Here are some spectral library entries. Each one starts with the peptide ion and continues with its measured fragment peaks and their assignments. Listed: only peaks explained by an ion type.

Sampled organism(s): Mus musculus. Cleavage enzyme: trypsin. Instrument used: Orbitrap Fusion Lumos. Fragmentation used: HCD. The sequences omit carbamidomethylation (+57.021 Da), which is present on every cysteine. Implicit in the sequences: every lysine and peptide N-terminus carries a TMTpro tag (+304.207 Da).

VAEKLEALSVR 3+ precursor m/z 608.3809
• 158.093 Th, 132 = y1-NH3
• 175.119 Th, 999 = y1
• 257.161 Th, 124 = y2-NH3
• 274.188 Th, 115 = y2
• 305.215 Th, 280 = intact tag
• 344.193 Th, 122 = y3-NH3
• 361.220 Th, 175 = y3
• 376.288 Th, 199 = a1
• 404.284 Th, 694 = b1
• 474.305 Th, 125 = y4
• 475.322 Th, 193 = b2
• 518.837 Th, 499 = b4++
• 545.342 Th, 709 = y5
• 575.381 Th, 325 = b5++
• 602.378 Th, 238 = precursor-H2O+++
• 604.363 Th, 216 = b3
• 610.390 Th, 242 = y8++
• 639.901 Th, 777 = b6++
• 674.384 Th, 253 = y6
• 674.913 Th, 173 = y9++
• 675.421 Th, 767 = b7++
• 710.431 Th, 618 = y10++
• 731.962 Th, 352 = b8++
• 766.472 Th, 418 = b9-H2O++
• 775.477 Th, 388 = b9++
• 787.469 Th, 263 = y7
• 816.009 Th, 113 = b10-H2O++
• 1419.849 Th, 225 = y10
Probability: 0.99